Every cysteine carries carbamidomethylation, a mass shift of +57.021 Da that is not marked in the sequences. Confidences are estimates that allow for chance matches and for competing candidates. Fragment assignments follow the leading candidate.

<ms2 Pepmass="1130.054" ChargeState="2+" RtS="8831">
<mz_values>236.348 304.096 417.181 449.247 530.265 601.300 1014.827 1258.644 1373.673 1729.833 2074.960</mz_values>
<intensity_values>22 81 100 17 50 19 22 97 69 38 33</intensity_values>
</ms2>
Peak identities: 1258.644: y12, 1373.673: y13 +D, 1729.833: y17, 304.096: b2 +[Carbamyl]-EM, 417.181: b3 +L, 530.265: b4 +I, 601.300: b5 +A
Peptide: [Carbamyl]-EMLIADGIDPNELLNSMAAAK - 40%
Observed mass: 2258.093 Da

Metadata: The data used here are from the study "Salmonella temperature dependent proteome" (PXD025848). The material is from Salmonella enterica subsp. enterica serovar Typhimurium str. 14028S. Sample conditions: strain: 14028s (NCTC 12023); genotype: wild type; material: whole cell lysate; treatment: growth temperature 20 °C; medium: LB medium. The proteins underwent trypsin digestion. Which instrument? Q Exactive.